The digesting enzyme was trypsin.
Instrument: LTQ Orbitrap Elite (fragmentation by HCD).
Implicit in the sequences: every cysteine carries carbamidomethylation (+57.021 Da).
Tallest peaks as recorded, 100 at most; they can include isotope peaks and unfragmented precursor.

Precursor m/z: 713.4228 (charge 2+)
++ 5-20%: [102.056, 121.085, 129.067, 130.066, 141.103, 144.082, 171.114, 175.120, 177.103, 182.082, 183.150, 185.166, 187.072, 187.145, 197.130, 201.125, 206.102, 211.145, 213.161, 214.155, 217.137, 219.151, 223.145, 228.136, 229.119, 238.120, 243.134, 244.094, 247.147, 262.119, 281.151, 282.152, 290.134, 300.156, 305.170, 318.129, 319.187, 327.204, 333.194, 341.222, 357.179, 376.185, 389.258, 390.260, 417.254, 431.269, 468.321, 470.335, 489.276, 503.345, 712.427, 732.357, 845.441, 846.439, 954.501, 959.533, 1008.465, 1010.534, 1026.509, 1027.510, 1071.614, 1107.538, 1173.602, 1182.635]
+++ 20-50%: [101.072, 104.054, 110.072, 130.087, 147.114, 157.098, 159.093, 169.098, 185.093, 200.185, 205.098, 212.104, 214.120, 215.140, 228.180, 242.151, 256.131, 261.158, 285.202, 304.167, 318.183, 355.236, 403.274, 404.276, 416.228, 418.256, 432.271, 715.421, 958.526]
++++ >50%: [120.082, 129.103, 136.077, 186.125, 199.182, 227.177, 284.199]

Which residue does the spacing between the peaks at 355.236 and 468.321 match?
Observed 113.085, residue mass 113.084, matched to leucine or isoleucine (L/I).

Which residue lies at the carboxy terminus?
It is lysine (K).

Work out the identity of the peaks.
a2 199.182; b2 227.177; y1-H2O 129.103; imm Q 101.072; y1 147.114; b3 355.236; y2 261.158; b2 13C 228.180; a2 13C 200.185; y1-NH3 130.087; y8 958.526; y6 732.357; y7 845.441; y8 13C 959.533; y3 376.185; y9 1071.614; imm E 102.056; y7 13C 846.439; y10-NH3 1182.635; b4 468.321

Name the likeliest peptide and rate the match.
ILQILLNEIDNK
Probability correct: 99%

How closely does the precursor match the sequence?
With a calculated m/z of 713.4192, the error comes to +5.0 ppm.

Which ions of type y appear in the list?
y1, y2, y3, y6, y7, y8 and y9.

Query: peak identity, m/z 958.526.
The annotation at m/z 958.526 is y8, which stands for the last 8 residues (LLNEIDNK), charge 1+.

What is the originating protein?
Exocyst complex component SEC5 (SEC5, A0A1D8PQC5), residues 911 to 922.